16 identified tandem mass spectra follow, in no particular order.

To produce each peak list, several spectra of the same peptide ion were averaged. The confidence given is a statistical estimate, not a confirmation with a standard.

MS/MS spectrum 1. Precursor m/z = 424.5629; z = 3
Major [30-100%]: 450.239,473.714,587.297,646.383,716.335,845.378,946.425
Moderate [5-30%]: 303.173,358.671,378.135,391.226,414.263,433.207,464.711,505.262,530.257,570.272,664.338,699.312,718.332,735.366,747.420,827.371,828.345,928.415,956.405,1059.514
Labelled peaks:
y2 +QR	303.17
y3 +F	450.24
y4 +H	587.30
y5 +E	716.34
y5^2+	358.67
y6 +E	845.38
y7 +T	946.43
y7^2+	473.71
y8 +I	1059.51
y8^2+	530.26
y4-NH3	570.27
y5-NH3	699.31
y6-H2O	827.37
y6-NH3	828.35
y7-H2O	928.42
y7-H2O^2+	464.71
Putative IDs:
1) LVITEEHFQR - confident, 99%
Modifications: none
Order not fixed by the main ion series: L1-V2, Q9-R10

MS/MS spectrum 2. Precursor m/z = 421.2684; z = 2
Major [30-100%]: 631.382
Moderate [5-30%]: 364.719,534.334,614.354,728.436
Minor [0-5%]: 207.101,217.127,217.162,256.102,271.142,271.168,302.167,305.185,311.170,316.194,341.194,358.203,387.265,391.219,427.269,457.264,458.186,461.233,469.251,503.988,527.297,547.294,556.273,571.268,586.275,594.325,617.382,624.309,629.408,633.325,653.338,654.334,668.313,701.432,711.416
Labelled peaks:
y3 +LVR	387.27
y4 +F	534.33
y5 +P	631.38
y5^2+	316.19
y6 +P	728.44
y6^2+	364.72
y5-NH3	614.35
y6-NH3	711.42
int. PFL	358.20
Putative IDs:
1) LPPFLVR - confident, 98%
Modifications: none
Order not fixed by the main ion series: L5-R7

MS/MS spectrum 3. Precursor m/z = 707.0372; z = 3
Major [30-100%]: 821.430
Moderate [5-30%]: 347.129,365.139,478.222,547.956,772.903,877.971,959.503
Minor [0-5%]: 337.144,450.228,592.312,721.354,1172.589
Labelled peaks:
y6	592.31
y7 +E	721.35
y12	1172.59
y15^2+ +PFK	772.90
y16^2+ +P	821.43
y17^2+ +I	877.97
y18^2+ +Y	959.50
b3 +NSY	365.14
b4 +I	478.22
b3-H2O	347.13
a3	337.14
a4	450.23
Putative IDs:
1) NSYIPPFKPGSPIEGFGVGR - probable, 90%
Modifications: none
Order not fixed by the main ion series: N1-S2, P6-K8, P9-I13, G15-R20

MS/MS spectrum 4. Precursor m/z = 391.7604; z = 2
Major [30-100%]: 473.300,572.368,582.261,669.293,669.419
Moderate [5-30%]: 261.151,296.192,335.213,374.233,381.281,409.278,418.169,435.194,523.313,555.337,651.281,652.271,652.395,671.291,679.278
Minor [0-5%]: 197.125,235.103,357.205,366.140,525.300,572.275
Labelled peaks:
y2 +NK	261.15
y3 +L	374.23
y4 +V	473.30
y5 +V	572.37
y6 +P	669.42
y6^2+	335.21
b4	409.28
y3-NH3	357.21
y5-NH3	555.34
y6-NH3	652.40
a4	381.28
int. PV	197.13
int. PVV	296.19
int. PVVLN	523.31
Putative IDs:
1) LPVVLNK - confident, 99%
Modifications: none
Order not fixed by the main ion series: N6-K7

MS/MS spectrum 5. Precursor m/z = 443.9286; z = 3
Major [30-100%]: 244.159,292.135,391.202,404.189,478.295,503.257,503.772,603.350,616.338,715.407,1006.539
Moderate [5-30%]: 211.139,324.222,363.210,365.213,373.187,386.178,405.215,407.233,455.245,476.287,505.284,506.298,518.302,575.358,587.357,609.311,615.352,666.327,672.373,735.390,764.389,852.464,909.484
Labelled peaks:
y2 +PK	244.16
y3 +C[Carbamidomethyl]	404.19
y4 +V	503.26
y5 +L	616.34
y6 +V	715.41
y7 +H	852.46
y8 +G	909.48
y8^2+	455.25
y9 +P	1006.54
y9^2+	503.77
b2 +PL	211.14
b3 +L	324.22
b5 +PG	478.30
b6 +H	615.35
y3-H2O	386.18
a6	587.36
int. PGH	292.14
int. LVC[Carbamidomethyl]	373.19
int. PGHV	391.20
int. LPGH	405.22
int. GHVL	407.23
int. PGHVLV	603.35
Putative IDs:
1) PLLPGHVLVC[Carbamidomethyl]PK - confident, 99%
Modifications: carbamidomethylation on C10
Order not fixed by the main ion series: P1-L2, P11-K12

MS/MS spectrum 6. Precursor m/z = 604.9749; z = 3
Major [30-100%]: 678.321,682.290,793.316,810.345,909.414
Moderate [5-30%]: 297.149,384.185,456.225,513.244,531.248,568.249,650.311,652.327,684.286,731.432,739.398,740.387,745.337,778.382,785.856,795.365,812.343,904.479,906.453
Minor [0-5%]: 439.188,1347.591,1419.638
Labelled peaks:
y4	568.25
y5 +N	682.29
y6 +Q	810.35
y7 +V	909.41
y11	1347.59
y13^2+ +AA	745.34
b9	904.48
y6-NH3	793.32
b8-H2O	739.40
int. PAAG	297.15
int. PAAGS	384.19
int. GSFF	439.19
int. PAAGSF	531.25
Putative IDs:
1) LLPAAGSFFVQNDMFR - probable, 90%
Modifications: none
Order not fixed by the main ion series: L1-P3, G6-F9, D13-R16

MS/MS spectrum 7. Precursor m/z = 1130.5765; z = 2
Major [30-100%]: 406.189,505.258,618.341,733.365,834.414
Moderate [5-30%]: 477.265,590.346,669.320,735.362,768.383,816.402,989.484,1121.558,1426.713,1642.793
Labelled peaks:
y5	669.32
y6 +V	768.38
y12	1426.71
y14 +DT	1642.79
b3 +LYE	406.19
b4 +V	505.26
b5 +I	618.34
b6 +D	733.37
b7 +T	834.41
b7-H2O	816.40
a4	477.27
a5	590.35
prec-H2O^2+	1121.56
Putative IDs:
1) LYEVIDTPADIYVVMEYVK - probable, 90%
Modifications: none
Order not fixed by the main ion series: L1-E3, P8-V13, M15-K19

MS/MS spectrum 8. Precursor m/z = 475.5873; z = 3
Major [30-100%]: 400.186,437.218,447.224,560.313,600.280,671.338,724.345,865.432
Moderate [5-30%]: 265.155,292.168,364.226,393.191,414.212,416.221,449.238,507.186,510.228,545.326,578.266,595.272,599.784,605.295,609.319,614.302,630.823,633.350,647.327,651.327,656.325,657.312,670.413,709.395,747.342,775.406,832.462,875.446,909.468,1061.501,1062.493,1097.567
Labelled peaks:
y3 +HYK	447.22
y4 +L	560.31
y6 +WE	875.45
y7 +W	1061.50
y8^2+ +H	599.78
y8^3+	400.19
y9^2+ +L	656.33
b3 +LLH	364.23
b6 +WWE	865.43
y5-H2O	671.34
y9-H2O^2+	647.33
b8-H2O	1097.57
b9-H2O^2+	630.82
int. LHY	414.21
int. LHW	437.22
y7 isotope	1062.49
Putative IDs:
1) LLHWWELHYK - confident, 99%
Modifications: none
Order not fixed by the main ion series: W5-E6, H8-K10

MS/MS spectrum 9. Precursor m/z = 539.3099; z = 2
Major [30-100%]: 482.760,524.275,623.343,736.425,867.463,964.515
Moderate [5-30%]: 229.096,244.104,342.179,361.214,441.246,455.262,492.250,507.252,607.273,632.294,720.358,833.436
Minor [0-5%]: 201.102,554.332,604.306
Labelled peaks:
y3 +VSR	361.21
y4 +Y	524.28
y5 +V	623.34
y6 +L	736.43
y7 +M	867.46
y8 +P	964.52
y8^2+	482.76
b3 +LPM	342.18
b4 +L	455.26
b5 +V	554.33
y4-NH3	507.25
int. PM-CO	201.10
int. PM	229.10
int. PMLV	441.25
int. PMLVY	604.31
Putative IDs:
1) LPMLVYVSR - confident, 99%
Modifications: none
Order not fixed by the main ion series: V7-R9

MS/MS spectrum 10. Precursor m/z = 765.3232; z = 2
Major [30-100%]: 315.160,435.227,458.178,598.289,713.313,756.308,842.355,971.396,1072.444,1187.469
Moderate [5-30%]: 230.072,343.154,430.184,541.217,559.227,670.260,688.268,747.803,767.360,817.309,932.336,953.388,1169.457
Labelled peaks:
y3 +PYR	435.23
y4 +Y	598.29
y5 +D	713.31
y6 +E	842.36
y7 +E	971.40
y8 +T	1072.44
y9 +D	1187.47
b3 +N[Deamidated]GG	230.07
b4 +I	343.15
b5 +D	458.18
b6 +T	559.23
b7 +E	688.27
b8 +E	817.31
b9 +D	932.34
y7-H2O	953.39
y9-H2O	1169.46
b6-H2O	541.22
b7-H2O	670.26
a4	315.16
a5	430.18
prec-H2O^2+	756.31
Putative IDs:
1) N[Deamidated]GGIDTEEDYPYR - confident, 99%
Modifications: deamidation on N1
Order not fixed by the main ion series: N1-G3, P11-R13

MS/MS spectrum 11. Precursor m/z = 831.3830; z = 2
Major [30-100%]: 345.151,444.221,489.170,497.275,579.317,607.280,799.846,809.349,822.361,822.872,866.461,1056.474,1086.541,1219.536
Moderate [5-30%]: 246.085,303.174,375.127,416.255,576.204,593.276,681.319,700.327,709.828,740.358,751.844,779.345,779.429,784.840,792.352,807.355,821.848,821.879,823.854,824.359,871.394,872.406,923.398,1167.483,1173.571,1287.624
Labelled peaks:
y2 +QR	303.17
y3 +I	416.26
y4 +Y	579.32
y6 +SI	779.43
y7 +S	866.46
y9 +GY	1086.54
y10 +S	1173.57
y11 +N	1287.62
b2 +NM	246.09
b3 +E	375.13
b4 +N	489.17
b5 +S	576.20
prec-H2O^2+	822.36
prec-H2O^2+ isotope	822.87
Putative IDs:
1) NMENSGYSSIYIQR - confident, 99%
Modifications: none
Order not fixed by the main ion series: N1-M2, G6-Y7, S9-I10, Q13-R14

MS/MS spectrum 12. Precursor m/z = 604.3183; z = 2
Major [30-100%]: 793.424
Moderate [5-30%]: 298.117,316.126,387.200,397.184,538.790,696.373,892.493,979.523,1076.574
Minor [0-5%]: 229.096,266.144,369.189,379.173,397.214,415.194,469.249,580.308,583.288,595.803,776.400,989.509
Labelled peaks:
y3 +FFR	469.25
y4 +N	583.29
y5 +L	696.37
y6 +P	793.42
y6^2+	397.21
y7 +V	892.49
y8 +S	979.52
y9 +P	1076.57
y9^2+	538.79
b2 +MP	229.10
b3 +S	316.13
b4 +V	415.19
y6-NH3	776.40
b3-H2O	298.12
b4-H2O	397.18
a4	387.20
prec-NH3^2+	595.80
Putative IDs:
1) MPSVPLNFFR - confident, 99%
Modifications: none
Order not fixed by the main ion series: F8-R10

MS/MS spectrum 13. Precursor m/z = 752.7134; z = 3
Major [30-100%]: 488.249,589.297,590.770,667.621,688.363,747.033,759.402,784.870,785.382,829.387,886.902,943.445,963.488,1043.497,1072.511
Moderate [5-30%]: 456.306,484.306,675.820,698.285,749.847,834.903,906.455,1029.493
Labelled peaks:
y4	488.25
y5 +T	589.30
y6 +V	688.36
y7 +A	759.40
y8 +F	906.46
y9 +G	963.49
y15^2+	829.39
y16^2+ +D	886.90
y17^2+ +L	943.45
y19^2+ +SL	1043.50
b5	484.31
b8 +DGE	785.38
b11^2+ +EHE	590.77
b13^2+ +LG	675.82
b15^2+ +FA	784.87
a5	456.31
prec-NH3^3+	747.03
Putative IDs:
1) LGSLLDGEEHELGFAVTNAQR - confident, 99%
Modifications: none
Order not fixed by the main ion series: L1-G2, S3-L4, G7-E8, E9-E11, N18-R21

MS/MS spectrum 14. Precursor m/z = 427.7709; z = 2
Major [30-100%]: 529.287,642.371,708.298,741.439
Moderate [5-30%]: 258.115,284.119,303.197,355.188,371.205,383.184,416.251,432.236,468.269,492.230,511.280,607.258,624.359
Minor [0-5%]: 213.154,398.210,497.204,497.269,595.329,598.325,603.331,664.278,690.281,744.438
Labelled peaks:
y3 +GVK	303.20
y4 +E	432.24
y5 +P	529.29
y6 +L	642.37
y7 +V	741.44
b2 +LV	213.15
y5-H2O	511.28
y6-H2O	624.36
int. PEG	284.12
int. PEGV	383.18
Putative IDs:
1) LVLPEGVK - confident, 99%
Modifications: none
Order not fixed by the main ion series: G6-K8

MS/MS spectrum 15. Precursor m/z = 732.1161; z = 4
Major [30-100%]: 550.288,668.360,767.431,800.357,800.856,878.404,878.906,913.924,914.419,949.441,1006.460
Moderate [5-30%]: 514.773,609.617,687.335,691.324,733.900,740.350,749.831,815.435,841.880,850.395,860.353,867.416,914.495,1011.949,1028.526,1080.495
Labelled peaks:
y6	860.35
y12^2+	749.83
y13^2+ +T	800.36
y15^2+ +GV	878.40
y16^2+ +A	913.92
y16^3+	609.62
y17^2+ +A	949.44
y18^2+ +N	1006.46
b6	668.36
b7 +V	767.43
b8 +F	914.50
b9 +N	1028.53
b9^2+	514.77
b10^2+ +A	550.29
int. PTQVFN	687.34
y13^2+ isotope	800.86
y15^2+ isotope	878.91
y16^2+ isotope	914.42
Putative IDs:
1) NVKPTQVFNAAGVTGRPNVDWC[Carbamidomethyl]ETHK - probable, 90%
Modifications: carbamidomethylation on C22
Order not fixed by the main ion series: N1-Q6, G12-V13, G15-D20, W21-K26

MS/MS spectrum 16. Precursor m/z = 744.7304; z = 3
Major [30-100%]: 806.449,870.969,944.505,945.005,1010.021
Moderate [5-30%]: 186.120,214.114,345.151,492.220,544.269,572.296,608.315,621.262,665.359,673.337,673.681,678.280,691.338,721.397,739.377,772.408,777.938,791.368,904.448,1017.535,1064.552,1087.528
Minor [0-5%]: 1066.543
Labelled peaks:
y6	572.30
y7 +T	673.34
y8 +V	772.41
y11 +PSM	1087.53
y11^2+	544.27
y12^2+ +K	608.32
y14^2+ +LL	721.40
y15^2+ +I	777.94
y16^2+ +G	806.45
y17^2+ +E	870.97
y18^2+ +F	944.51
y19^2+ +M	1010.02
y19^3+	673.68
b2 +NV	214.11
b3 +M	345.15
b4 +F	492.22
b5 +E	621.26
b6 +G	678.28
b7 +I	791.37
b8 +L	904.45
b9 +L	1017.54
b12^2+ +KPS	665.36
a2	186.12
y18^2+ isotope	945.01
Putative IDs:
1) NVMFEGILLKPSMVTPGAEAK - confident, 99%
Modifications: none
Order not fixed by the main ion series: N1-V2, P11-S12, P16-K21

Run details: Species: Zea mays. The data were collected using CID fragmentation.